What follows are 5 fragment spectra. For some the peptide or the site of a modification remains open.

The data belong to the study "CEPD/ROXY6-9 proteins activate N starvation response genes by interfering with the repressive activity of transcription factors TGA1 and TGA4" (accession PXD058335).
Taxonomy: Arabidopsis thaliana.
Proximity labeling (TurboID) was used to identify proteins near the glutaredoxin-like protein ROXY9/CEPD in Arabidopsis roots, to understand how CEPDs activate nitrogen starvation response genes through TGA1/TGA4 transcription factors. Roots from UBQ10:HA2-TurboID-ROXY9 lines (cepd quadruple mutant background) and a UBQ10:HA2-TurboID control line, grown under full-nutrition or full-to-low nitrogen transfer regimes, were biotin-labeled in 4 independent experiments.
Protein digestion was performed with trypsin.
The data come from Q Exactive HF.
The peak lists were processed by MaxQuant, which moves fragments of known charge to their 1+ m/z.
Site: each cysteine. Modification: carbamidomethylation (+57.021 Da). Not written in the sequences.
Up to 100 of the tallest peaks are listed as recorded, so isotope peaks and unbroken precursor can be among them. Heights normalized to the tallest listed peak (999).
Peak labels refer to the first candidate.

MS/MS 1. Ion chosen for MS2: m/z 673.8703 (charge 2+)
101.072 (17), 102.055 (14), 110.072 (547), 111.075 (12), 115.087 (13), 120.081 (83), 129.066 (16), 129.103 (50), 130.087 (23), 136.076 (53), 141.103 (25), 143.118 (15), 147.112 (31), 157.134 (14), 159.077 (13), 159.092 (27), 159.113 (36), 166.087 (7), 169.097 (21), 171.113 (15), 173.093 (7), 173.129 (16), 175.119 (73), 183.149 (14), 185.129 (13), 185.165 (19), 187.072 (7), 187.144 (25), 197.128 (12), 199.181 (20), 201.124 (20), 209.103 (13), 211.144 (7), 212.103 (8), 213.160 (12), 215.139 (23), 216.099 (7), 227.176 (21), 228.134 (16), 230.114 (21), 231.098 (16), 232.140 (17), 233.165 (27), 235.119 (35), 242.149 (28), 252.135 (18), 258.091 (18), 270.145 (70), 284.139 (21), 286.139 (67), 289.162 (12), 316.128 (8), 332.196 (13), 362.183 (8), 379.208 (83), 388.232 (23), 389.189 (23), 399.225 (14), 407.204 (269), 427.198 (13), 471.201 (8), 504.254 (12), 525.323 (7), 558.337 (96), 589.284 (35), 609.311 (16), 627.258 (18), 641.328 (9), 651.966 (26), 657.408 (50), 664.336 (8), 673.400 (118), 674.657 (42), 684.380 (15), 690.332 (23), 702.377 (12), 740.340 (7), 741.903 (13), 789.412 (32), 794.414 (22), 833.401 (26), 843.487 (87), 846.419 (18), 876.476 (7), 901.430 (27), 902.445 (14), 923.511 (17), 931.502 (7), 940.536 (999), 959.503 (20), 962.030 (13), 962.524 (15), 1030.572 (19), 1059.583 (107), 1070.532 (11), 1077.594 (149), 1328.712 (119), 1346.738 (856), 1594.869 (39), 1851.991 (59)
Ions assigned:
940.536 → y8
1346.738 → precursor
110.072 → imm(H)
407.204 → b3
1077.594 → y9
558.337 → y5
843.487 → y7
379.208 → a3
175.119 → y1
270.145 → b2
657.408 → y6
235.119 → int(HP)
789.412 → b6
242.149 → a2
159.092 → imm(W)
389.189 → b3-H2O
388.232 → y3
690.332 → b5
284.139 → int(PW)
959.503 → b8
185.165 → int(IV-CO)
846.419 → b7
252.135 → b2-H2O
923.511 → y8-NH3
101.072 → imm(Q)
143.118 → int(GI-CO)
171.113 → int(GI)
289.162 → y2
213.160 → int(IV)
504.254 → b4
111.075 → imm(H)+i
Plausible peptides:
1. (fo)-LQHPWVGIVNR (confidence 0.75)
2. something unlisted (confidence 0.25)
Observed mass: 1345.726 Da

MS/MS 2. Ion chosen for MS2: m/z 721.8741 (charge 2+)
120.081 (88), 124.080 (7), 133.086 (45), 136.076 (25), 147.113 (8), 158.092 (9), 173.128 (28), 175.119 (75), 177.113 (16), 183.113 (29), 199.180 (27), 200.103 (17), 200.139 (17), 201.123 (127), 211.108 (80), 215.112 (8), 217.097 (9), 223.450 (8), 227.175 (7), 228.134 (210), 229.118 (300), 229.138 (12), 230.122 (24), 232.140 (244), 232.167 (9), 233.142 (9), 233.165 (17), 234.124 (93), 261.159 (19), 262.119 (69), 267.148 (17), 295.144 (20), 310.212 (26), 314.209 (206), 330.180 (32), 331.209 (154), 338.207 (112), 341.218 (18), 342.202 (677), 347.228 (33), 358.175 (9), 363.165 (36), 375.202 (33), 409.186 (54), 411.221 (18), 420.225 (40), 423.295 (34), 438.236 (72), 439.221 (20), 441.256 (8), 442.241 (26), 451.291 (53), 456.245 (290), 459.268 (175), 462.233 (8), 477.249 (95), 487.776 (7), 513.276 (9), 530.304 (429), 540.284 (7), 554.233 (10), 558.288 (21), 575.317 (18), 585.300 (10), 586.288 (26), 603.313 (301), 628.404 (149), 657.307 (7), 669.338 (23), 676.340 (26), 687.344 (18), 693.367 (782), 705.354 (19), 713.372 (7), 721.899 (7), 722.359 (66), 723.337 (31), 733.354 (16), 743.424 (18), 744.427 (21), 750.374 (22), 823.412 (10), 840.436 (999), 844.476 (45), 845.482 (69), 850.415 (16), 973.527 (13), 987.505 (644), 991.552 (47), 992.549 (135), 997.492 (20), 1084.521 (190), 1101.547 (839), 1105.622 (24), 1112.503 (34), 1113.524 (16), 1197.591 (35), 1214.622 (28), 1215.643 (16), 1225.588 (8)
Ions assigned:
840.436 → y7
1101.547 → y9
693.367 → y6
342.202 → b3
987.505 → y8
530.304 → y5
603.313 → b5
229.118 → b2
456.245 → b4
232.140 → y2
228.134 → int(LN)
314.209 → a3
1084.521 → y9-NH3
459.268 → y4
331.209 → y3
201.123 → a2
234.124 → int(NF-CO)
120.081 → imm(F)
211.108 → b2-H2O
175.119 → y1
438.236 → b4-H2O
262.119 → int(NF)
409.186 → int(NFF)
363.165 → int(YAQ)
375.202 → int(LNF)
1214.622 → y10
199.180 → int(LL-CO)
676.340 → y6-NH3
442.241 → y4-NH3
586.288 → b5-NH3
136.076 → imm(Y)
230.122 → b2+i
295.144 → int(FF)
439.221 → b4-NH3
575.317 → a5
341.218 → int(LLN)
200.103 → int(AQ)
200.139 → int(LN-CO)
267.148 → int(FF-CO)
733.354 → b6-NH3
229.138 → int(LN)+i
823.412 → y7-NH3
585.300 → b5-H2O
233.142 → y2+i
513.276 → y5-NH3
158.092 → y1-NH3
441.256 → y4-H2O
215.112 → y2-NH3
462.233 → int(YAQV)
227.175 → int(LL)
Plausible peptides:
1. (fo)-SLLNFFYAQVGR (confidence 0.70)
2. S(fo)LLNFFYAQVGR (confidence 0.20)
From protein: Phragmoplastin DRP1C (DRP1C, Q8LF21); Location: 560-571; Observed mass: 1441.734 Da

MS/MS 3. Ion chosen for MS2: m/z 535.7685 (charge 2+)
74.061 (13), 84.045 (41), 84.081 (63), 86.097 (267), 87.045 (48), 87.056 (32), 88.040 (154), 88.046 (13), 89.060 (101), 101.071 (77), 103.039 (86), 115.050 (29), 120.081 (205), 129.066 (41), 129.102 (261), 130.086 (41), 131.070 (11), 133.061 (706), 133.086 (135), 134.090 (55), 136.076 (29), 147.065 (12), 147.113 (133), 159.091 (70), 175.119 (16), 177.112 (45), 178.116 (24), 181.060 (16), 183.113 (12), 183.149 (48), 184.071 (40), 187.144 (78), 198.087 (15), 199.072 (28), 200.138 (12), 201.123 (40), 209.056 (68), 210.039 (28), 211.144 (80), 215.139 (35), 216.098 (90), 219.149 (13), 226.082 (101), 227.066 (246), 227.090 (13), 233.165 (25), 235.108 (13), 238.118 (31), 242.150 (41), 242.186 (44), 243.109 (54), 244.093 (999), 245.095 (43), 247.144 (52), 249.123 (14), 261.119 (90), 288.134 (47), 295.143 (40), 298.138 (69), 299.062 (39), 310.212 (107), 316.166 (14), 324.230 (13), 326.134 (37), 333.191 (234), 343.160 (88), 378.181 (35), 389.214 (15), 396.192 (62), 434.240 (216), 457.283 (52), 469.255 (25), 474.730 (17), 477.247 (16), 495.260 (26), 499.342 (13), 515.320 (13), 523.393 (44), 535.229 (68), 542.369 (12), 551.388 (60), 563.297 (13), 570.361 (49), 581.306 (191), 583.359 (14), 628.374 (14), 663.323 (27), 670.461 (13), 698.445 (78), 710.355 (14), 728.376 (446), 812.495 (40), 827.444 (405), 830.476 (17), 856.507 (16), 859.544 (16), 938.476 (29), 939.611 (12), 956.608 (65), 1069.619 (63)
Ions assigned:
244.093 → b2
728.376 → y5
827.444 → y6
129.102 → y1-H2O
227.066 → b2-NH3
333.191 → y2
434.240 → y3
120.081 → imm(F)
581.306 → y4
88.040 → a1
147.113 → y1
226.082 → b2-H2O
216.098 → a2
343.160 → b3
101.071 → imm(Q)
159.091 → imm(W)
84.081 → imm(K-NH3)
396.192 → int(FFT)
247.144 → int(VF)
288.134 → int(TW)
245.095 → b2+i
84.045 → imm(Q-NH3)
130.086 → y1-NH3
295.143 → int(FF)
326.134 → b3-NH3
378.181 → int(FFT-H2O)
938.476 → y7-NH3
495.260 → int(VFFT)
469.255 → y7-H2O²⁺
316.166 → y2-NH3
249.123 → int(FT)
563.297 → y4-H2O
74.061 → imm(T)
219.149 → int(VF-CO)
Plausible peptides:
1. DQVFFTWK (confidence 0.99)
Mods: none; Elemental formula: C53H71N11O13; Theoretical neutral mass: 1069.5233 Da; Mass error: -0.8 ppm; Intensity explained: 57%; Observed mass: 1069.522 Da

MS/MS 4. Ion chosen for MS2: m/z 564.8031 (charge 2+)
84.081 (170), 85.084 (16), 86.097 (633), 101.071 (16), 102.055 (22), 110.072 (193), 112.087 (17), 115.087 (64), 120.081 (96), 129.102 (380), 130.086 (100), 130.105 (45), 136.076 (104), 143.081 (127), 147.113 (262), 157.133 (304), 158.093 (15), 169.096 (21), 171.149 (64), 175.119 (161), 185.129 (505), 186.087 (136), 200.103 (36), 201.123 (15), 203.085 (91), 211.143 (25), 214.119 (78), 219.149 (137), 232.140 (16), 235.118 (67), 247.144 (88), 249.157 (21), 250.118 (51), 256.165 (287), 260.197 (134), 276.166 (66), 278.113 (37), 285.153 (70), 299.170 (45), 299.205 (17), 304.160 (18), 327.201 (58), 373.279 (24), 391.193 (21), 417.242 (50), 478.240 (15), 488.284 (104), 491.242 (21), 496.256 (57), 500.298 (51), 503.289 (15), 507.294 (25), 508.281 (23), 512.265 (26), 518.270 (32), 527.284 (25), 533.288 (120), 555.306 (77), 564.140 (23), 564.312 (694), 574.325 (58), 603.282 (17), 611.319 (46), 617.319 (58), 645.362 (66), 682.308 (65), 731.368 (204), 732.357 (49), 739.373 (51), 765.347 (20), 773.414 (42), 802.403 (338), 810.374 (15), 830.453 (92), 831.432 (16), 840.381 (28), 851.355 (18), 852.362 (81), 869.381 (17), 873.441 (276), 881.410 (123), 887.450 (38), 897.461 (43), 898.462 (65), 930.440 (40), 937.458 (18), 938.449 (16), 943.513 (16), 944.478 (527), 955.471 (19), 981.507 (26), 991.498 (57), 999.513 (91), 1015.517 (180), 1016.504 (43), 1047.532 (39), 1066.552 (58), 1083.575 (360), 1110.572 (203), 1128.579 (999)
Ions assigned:
86.097 → imm(L/I)
944.478 → y9
185.129 → b2
802.403 → y7
157.133 → a2
256.165 → b3
873.441 → y8
731.368 → y6
1015.517 → y10
175.119 → y1
488.284 → y4
214.119 → int(AAA)
285.153 → int(AAAA)
327.201 → b4
617.319 → y5
417.242 → y3
102.055 → imm(E)
304.160 → y2
937.458 → b10-NH3
112.087 → imm(R-NH3)
299.205 → a4
158.093 → y1-NH3
Plausible peptides:
1. IAAAANEALER (confidence 0.99)
Mods: none; Elemental formula: C47H81N15O17; Theoretical neutral mass: 1127.5935 Da; Mass error: -1.6 ppm; Intensity explained: 37%; From protein: Phragmoplastin DRP1C (DRP1C, Q8LF21); Location: 458-468; Observed mass: 1127.592 Da

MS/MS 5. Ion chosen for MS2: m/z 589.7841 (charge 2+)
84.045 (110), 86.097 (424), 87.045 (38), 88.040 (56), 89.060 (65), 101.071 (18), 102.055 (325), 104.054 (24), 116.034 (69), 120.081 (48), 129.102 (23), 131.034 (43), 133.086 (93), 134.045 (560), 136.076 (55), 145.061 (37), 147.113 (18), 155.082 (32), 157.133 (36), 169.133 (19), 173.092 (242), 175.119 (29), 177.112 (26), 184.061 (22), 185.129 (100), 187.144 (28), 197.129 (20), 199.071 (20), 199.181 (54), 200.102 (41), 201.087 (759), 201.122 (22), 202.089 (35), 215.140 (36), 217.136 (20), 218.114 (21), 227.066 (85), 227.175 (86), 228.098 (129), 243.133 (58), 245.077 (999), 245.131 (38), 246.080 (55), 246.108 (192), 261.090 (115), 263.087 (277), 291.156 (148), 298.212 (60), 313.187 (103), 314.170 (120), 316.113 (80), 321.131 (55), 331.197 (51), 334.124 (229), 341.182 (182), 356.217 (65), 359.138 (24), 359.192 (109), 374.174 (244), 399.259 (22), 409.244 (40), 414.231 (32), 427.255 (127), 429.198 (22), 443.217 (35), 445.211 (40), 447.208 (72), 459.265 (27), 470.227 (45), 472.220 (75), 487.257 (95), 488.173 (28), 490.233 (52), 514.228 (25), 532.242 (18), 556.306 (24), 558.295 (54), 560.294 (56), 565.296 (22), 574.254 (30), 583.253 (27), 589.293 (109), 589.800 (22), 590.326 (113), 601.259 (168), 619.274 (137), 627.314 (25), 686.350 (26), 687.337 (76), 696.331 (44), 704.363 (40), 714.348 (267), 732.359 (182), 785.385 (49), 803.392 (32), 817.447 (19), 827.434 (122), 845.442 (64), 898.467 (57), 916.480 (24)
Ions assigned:
245.077 → y2-H2O
201.087 → int(AE)
134.045 → y1
86.097 → imm(L/I)
102.055 → imm(E)
263.087 → y2
714.348 → b7-H2O
374.174 → int(IME)
173.092 → int(AE-CO)
334.124 → y3
246.108 → b3
341.182 → b4-H2O
732.359 → b7
601.259 → b6-H2O
619.274 → b6
228.098 → b3-H2O
427.255 → int(ELLA)
827.434 → b8-H2O
314.170 → int(LAE)
261.090 → int(ME)
84.045 → imm(E-H2O)
359.192 → b4
185.129 → int(LA)
487.257 → int(IMEL)
227.175 → int(LL)
316.113 → y3-H2O
472.220 → b5-H2O
447.208 → y4
116.034 → y1-H2O
356.217 → int(ELL)
845.442 → b8
298.212 → int(LLA)
243.133 → int(EL)
898.467 → b9-H2O
560.294 → y5
88.040 → imm(D)
246.080 → y2-H2O+i
199.181 → int(LL-CO)
490.233 → b5
331.197 → a4
704.363 → a7
245.131 → int(IM)
145.061 → b2
157.133 → int(LA-CO)
215.140 → int(TI)
202.089 → int(AE)+i
187.144 → int(TI-CO)
916.480 → b9
104.054 → imm(M)
429.198 → y4-H2O
218.114 → a3
197.129 → int(TI-H2O)
217.136 → int(IM-CO)
817.447 → a8
Plausible peptides:
1. SGTIMELLAED (confidence 0.99)
Mods: none; Elemental formula: C49H83N11O20S; Theoretical neutral mass: 1177.5537 Da; Mass error: -0.0 ppm; Intensity explained: 79%; Observed mass: 1177.554 Da